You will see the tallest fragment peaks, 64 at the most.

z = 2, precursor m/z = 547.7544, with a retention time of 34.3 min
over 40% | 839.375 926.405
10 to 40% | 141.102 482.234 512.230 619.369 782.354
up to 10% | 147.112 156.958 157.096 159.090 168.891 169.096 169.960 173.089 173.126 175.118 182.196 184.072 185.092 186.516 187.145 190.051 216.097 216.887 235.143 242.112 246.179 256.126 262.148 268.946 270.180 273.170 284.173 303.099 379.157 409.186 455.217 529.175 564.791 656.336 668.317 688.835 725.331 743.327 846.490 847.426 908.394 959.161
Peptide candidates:
1) APSGGGWGYSR	99%
Modified residues: none
Elemental formula: C48H67N15O15
Monoisotopic mass: 1093.4941 Da
Precursor error: +0.1 ppm
Intensity explained: 77%
Bonds covered: 9 of 10
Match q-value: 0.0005
Protein's organism: Arabidopsis thaliana
What each peak is:
a(2)	141.102
PS-CO internal	157.096
imm. W	159.090
b(2)	169.096
y(1)	175.118
PS internal	185.092
PSG internal	242.112
b(3)	256.126
y(2)	262.148
b(6)-H2O	409.186
y(4)	482.234
y(10)++	512.230
y(5)	668.317
y(6)	725.331
y(7)	782.354
y(8)	839.375
y(9)-H2O	908.394
y(9)	926.405

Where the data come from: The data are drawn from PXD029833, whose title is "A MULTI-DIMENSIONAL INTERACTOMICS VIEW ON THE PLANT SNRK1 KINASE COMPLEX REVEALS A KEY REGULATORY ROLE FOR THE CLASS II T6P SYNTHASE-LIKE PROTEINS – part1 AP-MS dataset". The sample material stems from Arabidopsis thaliana. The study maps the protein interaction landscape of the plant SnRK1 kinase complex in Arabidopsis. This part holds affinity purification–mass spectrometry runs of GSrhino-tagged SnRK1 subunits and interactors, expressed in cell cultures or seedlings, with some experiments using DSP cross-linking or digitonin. Enzyme: trypsin.